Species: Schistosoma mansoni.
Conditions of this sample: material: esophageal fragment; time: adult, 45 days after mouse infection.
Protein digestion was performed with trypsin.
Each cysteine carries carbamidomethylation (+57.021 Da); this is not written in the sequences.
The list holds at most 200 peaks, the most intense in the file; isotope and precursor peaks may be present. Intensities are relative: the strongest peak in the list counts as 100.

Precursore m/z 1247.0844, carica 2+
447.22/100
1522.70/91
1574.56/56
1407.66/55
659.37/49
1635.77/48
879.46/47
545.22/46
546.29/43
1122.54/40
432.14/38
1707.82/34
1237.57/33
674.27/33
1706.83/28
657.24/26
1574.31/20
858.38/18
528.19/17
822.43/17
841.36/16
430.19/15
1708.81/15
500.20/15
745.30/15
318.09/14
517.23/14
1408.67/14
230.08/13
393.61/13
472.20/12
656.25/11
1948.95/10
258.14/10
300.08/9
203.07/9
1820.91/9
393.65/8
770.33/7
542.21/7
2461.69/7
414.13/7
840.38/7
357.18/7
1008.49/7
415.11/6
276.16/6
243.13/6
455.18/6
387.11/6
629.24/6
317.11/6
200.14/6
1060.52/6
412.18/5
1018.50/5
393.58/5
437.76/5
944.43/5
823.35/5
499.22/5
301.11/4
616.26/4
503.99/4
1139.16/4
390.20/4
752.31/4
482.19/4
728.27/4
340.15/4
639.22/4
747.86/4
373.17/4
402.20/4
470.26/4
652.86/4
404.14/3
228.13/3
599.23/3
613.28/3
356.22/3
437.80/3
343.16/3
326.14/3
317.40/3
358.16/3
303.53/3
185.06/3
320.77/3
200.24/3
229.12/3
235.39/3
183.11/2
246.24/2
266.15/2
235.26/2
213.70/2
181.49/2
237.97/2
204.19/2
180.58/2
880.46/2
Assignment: DSDNIEIAIDGLDNEGYLVGNEK (high, 99%)
Mods: none
Chemical formula: C105H165N27O43
Theoretical neutral mass: 2492.1555 Da
Mass error: -0.5 ppm
Share of listed intensity explained: 76%
Measured neutral mass: 2492.154 Da
Order taken from the database: D1-S2, G11-L12, E22-K23
Assignments: y2 +EK at 276.16 | y3 +N at 390.20 | y4 +G at 447.22 | y5 +V at 546.29 | y6 +L at 659.37 | y7 +Y at 822.43 | y8 +G at 879.46 | y9 +E at 1008.49 | y10 +N at 1122.54 | y11 +D at 1237.57 | y13 +GL at 1407.66 | y14 +D at 1522.70 | y15 +I at 1635.77 | y16 +A at 1706.83 | y18 +EI at 1948.95 | b2 +DS at 203.07 | b3 +D at 318.09 | b4 +N at 432.14 | b5 +I at 545.22 | b6 +E at 674.27 | b8 +IA at 858.38 | y2-H2O at 258.14 | y3-NH3 at 373.17 | y4-NH3 at 430.19 | b2-H2O at 185.06 | b3-H2O at 300.08 | b4-H2O at 414.13 | b4-NH3 at 415.11 | b5-NH3 at 528.19 | b6-H2O at 656.25 | b6-NH3 at 657.24 | b7-NH3 at 770.33 | b8-H2O at 840.38 | b8-NH3 at 841.36 | a4 at 404.14 | a5 at 517.23 | int. NI-CO at 200.14 | int. NI at 228.13 | int. ID at 229.12 | int. DN at 230.08 | int. IE at 243.13 | int. NEG at 301.11 | int. SDN at 317.11 | int. DNI at 343.16 | int. IEI at 356.22 | int. NIE at 357.18 | int. NIEI at 470.26 | int. DNIE at 472.20 | y8 isotope at 880.46 | y13 isotope at 1408.67 | y16 isotope at 1707.82